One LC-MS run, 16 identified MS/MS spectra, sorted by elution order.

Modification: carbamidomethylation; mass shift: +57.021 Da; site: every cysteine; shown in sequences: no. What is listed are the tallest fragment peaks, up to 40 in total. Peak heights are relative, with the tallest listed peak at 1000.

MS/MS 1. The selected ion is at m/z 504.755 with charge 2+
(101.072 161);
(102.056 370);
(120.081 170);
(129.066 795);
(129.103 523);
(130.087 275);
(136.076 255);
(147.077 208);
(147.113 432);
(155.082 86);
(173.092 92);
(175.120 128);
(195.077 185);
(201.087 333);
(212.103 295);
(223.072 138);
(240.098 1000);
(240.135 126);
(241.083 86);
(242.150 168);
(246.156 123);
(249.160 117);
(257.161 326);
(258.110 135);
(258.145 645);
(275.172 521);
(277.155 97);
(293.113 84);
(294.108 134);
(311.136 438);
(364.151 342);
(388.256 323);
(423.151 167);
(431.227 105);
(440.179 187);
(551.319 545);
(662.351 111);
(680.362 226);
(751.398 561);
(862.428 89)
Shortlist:
  EQAEYIQK, probability 99%
Backbone bonds with an ion: 6 of 7
Ion assignments: 240.10 = b2-H2O | 258.15 = y2-NH3 | 751.40 = y6 | 551.32 = y4 | 129.10 = y1-H2O | 275.17 = y2 | 311.14 = b3-H2O | 147.11 = y1 | 102.06 = a1 | 364.15 = AEY internal | 201.09 = AE internal | 257.16 = y2-H2O | 388.26 = y3 | 130.09 = y1-NH3 | 136.08 = imm(Y) | 680.36 = y5 | 440.18 = b4-H2O | 242.15 = IQ internal | 101.07 = imm(Q) | 258.11 = b2 | 249.16 = YI-CO internal | 662.35 = y5-H2O | 431.23 = y7-H2O²⁺ | 277.16 = YI internal | 173.09 = AE-CO internal | 862.43 = y7-NH3 | 241.08 = b2-NH3 | 293.11 = EY internal

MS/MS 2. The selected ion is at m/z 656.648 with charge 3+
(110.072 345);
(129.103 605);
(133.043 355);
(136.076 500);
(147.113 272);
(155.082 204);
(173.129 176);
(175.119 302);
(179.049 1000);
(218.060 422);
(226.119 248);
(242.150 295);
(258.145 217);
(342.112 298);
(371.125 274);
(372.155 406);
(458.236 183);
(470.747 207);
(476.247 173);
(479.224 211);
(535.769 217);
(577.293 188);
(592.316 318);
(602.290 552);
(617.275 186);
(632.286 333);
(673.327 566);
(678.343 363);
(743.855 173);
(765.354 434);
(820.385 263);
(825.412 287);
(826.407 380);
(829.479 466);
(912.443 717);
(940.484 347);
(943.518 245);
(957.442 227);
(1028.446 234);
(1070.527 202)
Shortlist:
  GCVGPAGKDGEPGLAGSPGER, probability 90%
Backbone bonds with an ion: 7 of 20
Ion assignments: 673.33 = y7 | 602.29 = y6 | 218.06 = b2 | 826.41 = y18²⁺ | 133.04 = imm(C(cam)) | 940.48 = y10 | 175.12 = y1 | 242.15 = GLA internal | 226.12 = GPA internal | 1028.45 = b11 | 470.75 = y10²⁺ | 458.24 = y4

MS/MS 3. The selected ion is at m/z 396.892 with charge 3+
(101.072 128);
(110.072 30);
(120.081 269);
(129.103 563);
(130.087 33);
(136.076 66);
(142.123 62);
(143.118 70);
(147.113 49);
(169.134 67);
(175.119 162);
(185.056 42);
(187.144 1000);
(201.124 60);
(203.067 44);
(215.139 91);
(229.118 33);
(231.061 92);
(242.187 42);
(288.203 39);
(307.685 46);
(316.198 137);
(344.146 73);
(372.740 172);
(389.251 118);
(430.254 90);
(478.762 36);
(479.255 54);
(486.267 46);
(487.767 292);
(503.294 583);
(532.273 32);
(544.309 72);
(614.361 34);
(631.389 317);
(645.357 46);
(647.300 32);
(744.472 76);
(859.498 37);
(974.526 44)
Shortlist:
  TIDDLKNTIR, probability 99%
Backbone bonds with an ion: 9 of 9
Ion assignments: 187.14 = a2 | 503.29 = y4 | 631.39 = y5 | 487.77 = y8²⁺ | 372.74 = y6²⁺ | 175.12 = y1 | 316.20 = y5²⁺ | 389.25 = y3 | 231.06 = DD internal | 215.14 = b2 | 430.25 = y7²⁺ | 744.47 = y6 | 344.15 = IDD internal | 544.31 = y9²⁺ | 201.12 = ID-CO internal | 479.26 = y8-NH3²⁺ | 486.27 = y4-NH3 | 307.69 = y5-NH3²⁺ | 974.53 = y8 | 203.07 = DD-CO internal | 242.19 = LK internal | 288.20 = y2 | 859.50 = y7 | 478.76 = y8-H2O²⁺ | 614.36 = y5-NH3 | 229.12 = ID internal

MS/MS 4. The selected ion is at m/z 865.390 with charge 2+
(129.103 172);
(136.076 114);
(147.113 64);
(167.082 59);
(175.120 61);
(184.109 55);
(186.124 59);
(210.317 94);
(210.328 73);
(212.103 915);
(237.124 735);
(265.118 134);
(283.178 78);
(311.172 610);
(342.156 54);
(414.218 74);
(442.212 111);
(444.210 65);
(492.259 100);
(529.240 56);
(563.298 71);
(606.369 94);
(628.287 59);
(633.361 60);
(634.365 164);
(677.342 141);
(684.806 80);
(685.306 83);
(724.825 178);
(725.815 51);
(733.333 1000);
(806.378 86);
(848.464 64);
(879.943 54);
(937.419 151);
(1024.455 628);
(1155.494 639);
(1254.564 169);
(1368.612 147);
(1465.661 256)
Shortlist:
  TYPNVMSMENAGCKK, probability 99%
Backbone bonds with an ion: 11 of 14
Ion assignments: 733.33 = y13²⁺ | 212.10 = PN internal | 237.12 = a2 | 1155.49 = y10 | 1024.46 = y9 | 311.17 = PNV internal | 1465.66 = y13 | 724.83 = y13-NH3²⁺ | 129.10 = y1-H2O | 1254.56 = y11 | 937.42 = y8 | 1368.61 = y12 | 677.34 = y6 | 265.12 = b2 | 136.08 = imm(Y) | 442.21 = PNVM internal | 492.26 = y4 | 806.38 = y7 | 685.31 = y12²⁺ M+1 | 684.81 = y12²⁺ | 563.30 = y5 | 147.11 = y1 | 529.24 = PNVMS internal | 184.11 = PN-CO internal

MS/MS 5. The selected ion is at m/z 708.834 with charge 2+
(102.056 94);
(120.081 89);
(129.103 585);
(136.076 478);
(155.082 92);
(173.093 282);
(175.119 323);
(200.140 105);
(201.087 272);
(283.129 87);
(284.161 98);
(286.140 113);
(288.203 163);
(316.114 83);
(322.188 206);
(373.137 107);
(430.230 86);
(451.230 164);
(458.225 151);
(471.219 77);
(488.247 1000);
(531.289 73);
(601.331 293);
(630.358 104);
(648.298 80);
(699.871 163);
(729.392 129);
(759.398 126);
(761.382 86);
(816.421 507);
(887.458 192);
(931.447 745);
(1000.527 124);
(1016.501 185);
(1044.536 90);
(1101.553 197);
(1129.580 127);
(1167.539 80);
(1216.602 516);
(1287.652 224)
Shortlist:
  AEDGLDSQLPSER, probability 99%
Backbone bonds with an ion: 9 of 12
Ion assignments: 488.25 = y4 | 931.45 = y8 | 816.42 = y7 | 175.12 = y1 | 601.33 = y5 | 173.09 = a2 | 201.09 = b2 | 1101.55 = y10 | 729.39 = y6 | 286.14 = DGL internal | 373.14 = b4 | 102.06 = imm(E) | 1044.54 = y9 | 316.11 = b3 | 471.22 = y4-NH3

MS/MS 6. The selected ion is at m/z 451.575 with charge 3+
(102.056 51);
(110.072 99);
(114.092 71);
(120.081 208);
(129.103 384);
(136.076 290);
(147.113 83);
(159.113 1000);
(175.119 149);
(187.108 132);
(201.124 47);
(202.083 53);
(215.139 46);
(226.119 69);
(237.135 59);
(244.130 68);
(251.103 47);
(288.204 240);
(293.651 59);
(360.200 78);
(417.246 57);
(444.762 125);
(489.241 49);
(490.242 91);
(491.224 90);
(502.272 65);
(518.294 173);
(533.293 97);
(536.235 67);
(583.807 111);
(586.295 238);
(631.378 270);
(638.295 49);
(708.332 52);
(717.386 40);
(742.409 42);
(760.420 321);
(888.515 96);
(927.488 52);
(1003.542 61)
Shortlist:
  SVYDKELTEIR, probability 99%
Backbone bonds with an ion: 9 of 10
Ion assignments: 159.11 = a2 | 760.42 = y6 | 136.08 = imm(Y) | 631.38 = y5 | 288.20 = y2 | 518.29 = y4 | 175.12 = y1 | 187.11 = b2 | 444.76 = y7²⁺ | 583.81 = y9²⁺ | 888.52 = y7 | 244.13 = DK internal | 536.24 = YDKE internal | 502.27 = y8²⁺ | 1003.54 = y8 | 417.25 = y3 | 102.06 = imm(E) | 215.14 = LT internal | 742.41 = y6-H2O

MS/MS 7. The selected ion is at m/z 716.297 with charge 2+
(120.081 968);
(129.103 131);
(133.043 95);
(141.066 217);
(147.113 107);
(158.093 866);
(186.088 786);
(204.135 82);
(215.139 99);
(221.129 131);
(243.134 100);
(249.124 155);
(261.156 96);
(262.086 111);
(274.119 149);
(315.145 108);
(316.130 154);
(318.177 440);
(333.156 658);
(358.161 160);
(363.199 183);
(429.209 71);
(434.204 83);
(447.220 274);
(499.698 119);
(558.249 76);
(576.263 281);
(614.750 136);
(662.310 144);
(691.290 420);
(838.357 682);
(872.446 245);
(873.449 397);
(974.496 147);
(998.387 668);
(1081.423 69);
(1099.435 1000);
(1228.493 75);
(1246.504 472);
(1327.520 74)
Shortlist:
  NAFTCFDEEGGGK, probability 99%
Backbone bonds with an ion: 11 of 12
Ion assignments: 1099.44 = y10 | 120.08 = imm(F) | 158.09 = a2 | 186.09 = b2 | 838.36 = y8 | 998.39 = y9 | 333.16 = b3 | 1246.50 = y11 | 318.18 = y4 | 691.29 = y7 | 576.26 = y6 | 447.22 = y5 | 249.12 = FT internal | 316.13 = b3-NH3 | 614.75 = y11-H2O²⁺ | 221.13 = FT-CO internal | 129.10 = y1-H2O | 499.70 = y9²⁺ | 262.09 = TC internal | 315.15 = b3-H2O | 147.11 = y1 | 261.16 = y3 | 133.04 = imm(C(cam)) | 434.20 = b4 | 204.14 = y2 | 558.25 = y6-H2O | 1228.49 = y11-H2O | 429.21 = y5-H2O | 1081.42 = y10-H2O

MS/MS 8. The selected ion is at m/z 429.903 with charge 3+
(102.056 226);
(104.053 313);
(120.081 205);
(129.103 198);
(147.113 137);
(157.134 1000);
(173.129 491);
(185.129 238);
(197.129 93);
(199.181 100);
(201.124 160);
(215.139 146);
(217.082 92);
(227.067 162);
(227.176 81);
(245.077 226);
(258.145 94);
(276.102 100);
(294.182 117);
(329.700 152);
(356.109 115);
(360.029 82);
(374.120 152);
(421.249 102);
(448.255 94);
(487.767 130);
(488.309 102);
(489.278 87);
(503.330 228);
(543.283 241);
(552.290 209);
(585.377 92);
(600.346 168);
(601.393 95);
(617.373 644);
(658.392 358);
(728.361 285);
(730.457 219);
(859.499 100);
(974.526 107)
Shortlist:
  ALEDEINSLRK, probability 99%
Backbone bonds with an ion: 7 of 10
Ion assignments: 157.13 = a2 | 617.37 = y5 | 173.13 = SL-CO internal | 543.28 = y9-H2O²⁺ | 185.13 = b2 | 503.33 = y4 | 245.08 = ED internal | 102.06 = imm(E) | 730.46 = y6 | 552.29 = y9²⁺ | 129.10 = y1-H2O | 600.35 = y5-NH3 | 227.07 = ED-H2O internal | 201.12 = SL internal | 374.12 = EDE internal | 147.11 = y1 | 487.77 = y8²⁺ | 356.11 = EDE-H2O internal | 974.53 = y8 | 421.25 = y7-H2O²⁺ | 859.50 = y7 | 217.08 = ED-CO internal

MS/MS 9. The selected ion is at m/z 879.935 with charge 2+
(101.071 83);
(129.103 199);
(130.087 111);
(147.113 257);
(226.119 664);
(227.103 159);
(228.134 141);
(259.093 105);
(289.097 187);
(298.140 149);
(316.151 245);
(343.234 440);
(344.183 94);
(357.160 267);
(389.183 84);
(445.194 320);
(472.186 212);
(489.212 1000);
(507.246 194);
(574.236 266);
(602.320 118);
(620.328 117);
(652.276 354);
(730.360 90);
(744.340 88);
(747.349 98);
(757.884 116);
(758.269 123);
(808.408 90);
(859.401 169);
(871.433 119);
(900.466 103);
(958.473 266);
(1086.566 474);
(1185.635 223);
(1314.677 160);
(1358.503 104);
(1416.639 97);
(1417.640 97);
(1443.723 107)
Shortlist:
  (ac)-TTAEEVKVEEEEPVK, probability 99%
Backbone bonds with an ion: 11 of 14
Ion assignments: 1086.57 = y9 | 343.23 = y3 | 445.19 = b4 | 574.24 = b5 | 958.47 = y8 | 147.11 = y1 | 316.15 = b3 | 1185.64 = y10 | 129.10 = y1-H2O | 859.40 = y7 | 1314.68 = y11 | 227.10 = b2-H2O | 298.14 = b3-H2O | 757.88 = y13²⁺ | 130.09 = y1-NH3 | 1443.72 = y12 | 259.09 = EE internal | 900.47 = b8 | 1417.64 = b12 M+1 | 1416.64 = b12 | 730.36 = y6 | 808.41 = y14²⁺

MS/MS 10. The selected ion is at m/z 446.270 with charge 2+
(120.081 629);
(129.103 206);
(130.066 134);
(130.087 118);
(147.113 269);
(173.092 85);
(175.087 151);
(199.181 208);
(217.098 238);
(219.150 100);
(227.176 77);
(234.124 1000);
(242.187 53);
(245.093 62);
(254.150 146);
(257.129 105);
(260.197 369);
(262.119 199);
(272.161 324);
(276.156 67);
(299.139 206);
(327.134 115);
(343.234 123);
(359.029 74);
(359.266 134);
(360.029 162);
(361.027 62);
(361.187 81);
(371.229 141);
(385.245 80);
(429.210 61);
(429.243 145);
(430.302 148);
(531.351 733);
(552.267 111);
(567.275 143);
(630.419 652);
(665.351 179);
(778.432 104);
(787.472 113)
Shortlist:
  NFVTAVLK, probability 99%
Backbone bonds with an ion: 6 of 7
Ion assignments: 234.12 = a2 | 531.35 = y5 | 630.42 = y6 | 120.08 = imm(F) | 260.20 = y2 | 272.16 = VTA internal | 147.11 = y1 | 129.10 = y1-H2O | 262.12 = b2 | 430.30 = y4 | 254.15 = VTA-H2O internal | 371.23 = VTAV internal | 359.27 = y3 | 130.09 = y1-NH3 | 173.09 = TA internal | 361.19 = b3 | 385.25 = TAVL internal | 245.09 = b2-NH3 | 242.19 = y2-H2O

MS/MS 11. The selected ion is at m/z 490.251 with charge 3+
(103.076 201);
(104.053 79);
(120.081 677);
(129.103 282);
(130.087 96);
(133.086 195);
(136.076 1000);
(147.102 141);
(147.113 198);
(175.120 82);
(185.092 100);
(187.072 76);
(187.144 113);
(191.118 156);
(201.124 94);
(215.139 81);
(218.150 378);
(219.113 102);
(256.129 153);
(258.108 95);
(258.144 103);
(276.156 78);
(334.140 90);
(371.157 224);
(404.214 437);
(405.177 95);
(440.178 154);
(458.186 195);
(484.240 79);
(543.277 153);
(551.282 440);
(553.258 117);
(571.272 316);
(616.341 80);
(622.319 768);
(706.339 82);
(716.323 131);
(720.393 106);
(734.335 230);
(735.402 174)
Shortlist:
  SPASDLYIAFGEAK, probability 99%
Backbone bonds with an ion: 10 of 13
Ion assignments: 136.08 = imm(Y) | 622.32 = y6 | 120.08 = imm(F) | 551.28 = y5 | 404.21 = y4 | 218.15 = y2 | 571.27 = b6 | 129.10 = y1-H2O | 734.34 = b7 | 371.16 = PASD internal | 147.11 = y1 | 458.19 = b5 | 735.40 = y7 | 191.12 = AF-CO internal | 440.18 = b5-H2O | 256.13 = b3 | 543.28 = a6 | 716.32 = b7-H2O | 553.26 = b6-H2O | 219.11 = AF internal | 185.09 = b2 | 130.09 = y1-NH3 | 405.18 = AFGE internal | 258.11 = GEA internal | 201.12 = y2-NH3 | 334.14 = FGE internal | 706.34 = a7 | 484.24 = prec-H2O³⁺ | 187.07 = GE internal

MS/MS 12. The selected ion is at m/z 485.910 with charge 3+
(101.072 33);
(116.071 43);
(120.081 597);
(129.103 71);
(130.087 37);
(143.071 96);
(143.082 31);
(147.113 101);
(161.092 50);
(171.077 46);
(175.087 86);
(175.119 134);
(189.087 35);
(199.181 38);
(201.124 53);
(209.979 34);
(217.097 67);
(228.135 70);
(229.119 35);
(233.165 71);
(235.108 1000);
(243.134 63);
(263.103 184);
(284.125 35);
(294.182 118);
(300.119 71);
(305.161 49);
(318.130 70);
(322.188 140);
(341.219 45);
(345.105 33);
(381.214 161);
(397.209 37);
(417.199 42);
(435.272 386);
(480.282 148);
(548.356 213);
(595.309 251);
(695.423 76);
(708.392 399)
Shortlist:
  STEVNDDFIIFR, probability 99%
Backbone bonds with an ion: 8 of 11
Ion assignments: 120.08 = imm(F) | 435.27 = y3 | 548.36 = y4 | 322.19 = y2 | 175.12 = y1 | 695.42 = y5 | 300.12 = b3-H2O | 318.13 = b3 | 161.09 = a2 | 305.16 = y2-NH3 | 171.08 = b2-H2O | 417.20 = b4 | 189.09 = b2 | 345.11 = NDD internal

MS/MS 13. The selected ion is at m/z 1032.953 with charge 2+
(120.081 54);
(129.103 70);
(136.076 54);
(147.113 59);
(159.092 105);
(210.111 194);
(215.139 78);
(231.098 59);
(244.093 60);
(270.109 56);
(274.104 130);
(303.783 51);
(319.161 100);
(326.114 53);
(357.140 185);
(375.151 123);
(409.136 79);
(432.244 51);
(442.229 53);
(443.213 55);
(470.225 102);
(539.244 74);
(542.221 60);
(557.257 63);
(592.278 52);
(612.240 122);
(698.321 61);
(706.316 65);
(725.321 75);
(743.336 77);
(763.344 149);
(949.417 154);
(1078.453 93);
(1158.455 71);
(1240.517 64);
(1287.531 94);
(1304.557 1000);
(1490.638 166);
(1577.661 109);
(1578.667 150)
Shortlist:
  SGETLSWPEEWGNCIGDK, probability 99%
Backbone bonds with an ion: 13 of 17
Ion assignments: 1304.56 = y11 | 357.14 = b4-H2O | 1490.64 = y12 | 949.42 = y8 | 1578.67 = y13 M+1 | 763.34 = y7 | 274.10 = b3 | 375.15 = b4 | 1577.66 = y13 | 159.09 = imm(W) | 470.23 = b5-H2O | 319.16 = y3 | 1287.53 = y11-NH3 | 1078.45 = y9 | 215.14 = TL internal | 743.34 = b7-H2O | 129.10 = y1-H2O | 706.32 = y6 | 557.26 = b6-H2O | 542.22 = WPEE internal | 231.10 = ET internal | 147.11 = y1 | 592.28 = y5 | 432.24 = y4

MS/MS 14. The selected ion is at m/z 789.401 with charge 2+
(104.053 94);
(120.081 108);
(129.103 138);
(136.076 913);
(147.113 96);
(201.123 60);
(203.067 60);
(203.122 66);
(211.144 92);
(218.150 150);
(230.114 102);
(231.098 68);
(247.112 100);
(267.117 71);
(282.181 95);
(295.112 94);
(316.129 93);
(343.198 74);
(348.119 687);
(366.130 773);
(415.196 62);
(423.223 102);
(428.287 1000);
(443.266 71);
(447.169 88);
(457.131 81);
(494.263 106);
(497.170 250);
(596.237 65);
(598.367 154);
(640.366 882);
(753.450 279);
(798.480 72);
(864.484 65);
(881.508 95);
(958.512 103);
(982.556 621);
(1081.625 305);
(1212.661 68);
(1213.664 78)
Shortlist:
  DSYMVTQLPDPLAK, probability 99%
Backbone bonds with an ion: 10 of 13
Ion assignments: 428.29 = y4 | 136.08 = imm(Y) | 640.37 = y6 | 366.13 = b3 | 348.12 = b3-H2O | 982.56 = y9 | 1081.63 = y10 | 753.45 = y7 | 497.17 = b4 | 218.15 = y2 | 129.10 = y1-H2O | 494.26 = PDPLA internal | 230.11 = TQ internal | 423.22 = LPDP internal | 147.11 = y1 | 282.18 = PLA internal | 881.51 = y8 | 104.05 = imm(M) | 295.11 = YM internal | 211.14 = LP internal | 1213.66 = y11 M+1 | 343.20 = TQL internal | 267.12 = YM-CO internal | 1212.66 = y11 | 596.24 = b5 | 864.48 = y8-NH3 | 203.07 = b2 | 201.12 = y2-NH3

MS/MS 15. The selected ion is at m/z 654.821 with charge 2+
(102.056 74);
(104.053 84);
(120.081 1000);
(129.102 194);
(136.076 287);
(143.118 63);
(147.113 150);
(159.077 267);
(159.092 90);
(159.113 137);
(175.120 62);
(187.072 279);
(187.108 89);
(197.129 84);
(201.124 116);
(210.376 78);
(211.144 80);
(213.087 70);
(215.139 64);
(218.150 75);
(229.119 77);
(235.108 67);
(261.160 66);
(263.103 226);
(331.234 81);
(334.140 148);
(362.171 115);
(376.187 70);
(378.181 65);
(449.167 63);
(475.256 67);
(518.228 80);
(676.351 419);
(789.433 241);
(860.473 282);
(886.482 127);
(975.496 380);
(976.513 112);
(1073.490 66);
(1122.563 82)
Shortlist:
  DAFDALSEELAK, probability 99%
Backbone bonds with an ion: 8 of 11
Ion assignments: 120.08 = imm(F) | 676.35 = y6 | 975.50 = y9 | 860.47 = y8 | 187.07 = b2 | 159.08 = a2 | 789.43 = y7 | 263.10 = FD internal | 129.10 = y1-H2O | 147.11 = y1 | 334.14 = b3 | 201.12 = y2-NH3 | 1122.56 = y10 | 331.23 = y3 | 218.15 = y2 | 102.06 = imm(E) | 235.11 = FD-CO internal | 449.17 = b4

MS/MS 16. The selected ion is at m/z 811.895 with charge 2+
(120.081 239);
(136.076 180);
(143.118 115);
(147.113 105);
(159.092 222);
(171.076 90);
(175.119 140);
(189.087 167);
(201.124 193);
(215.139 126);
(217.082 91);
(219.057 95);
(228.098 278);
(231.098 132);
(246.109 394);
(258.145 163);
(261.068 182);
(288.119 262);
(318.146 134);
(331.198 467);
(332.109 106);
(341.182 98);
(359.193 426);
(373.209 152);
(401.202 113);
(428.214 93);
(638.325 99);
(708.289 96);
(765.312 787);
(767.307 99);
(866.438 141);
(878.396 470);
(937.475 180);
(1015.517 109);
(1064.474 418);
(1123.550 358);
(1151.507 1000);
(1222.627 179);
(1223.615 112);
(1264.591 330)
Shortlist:
  TSGLISWLGNMQCR, probability 99%
Backbone bonds with an ion: 9 of 13
Ion assignments: 1151.51 = y9 | 765.31 = y6 | 878.40 = y7 | 331.20 = a4 | 359.19 = b4 | 1064.47 = y8 | 246.11 = b3 | 1264.59 = y10 | 228.10 = b3-H2O | 159.09 = imm(W) | 201.12 = IS internal | 189.09 = b2 | 258.15 = SGL internal | 175.12 = y1 | 341.18 = b4-H2O | 708.29 = y5 | 171.08 = b2-H2O

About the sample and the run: Organism of origin: Actinia fragacea. Recorded for this sample: extract: SDT buffer protein extract, trypsin digest. The digestion used trypsin. For these measurements the instrument was Q Exactive HF and fragmentation was done by HCD.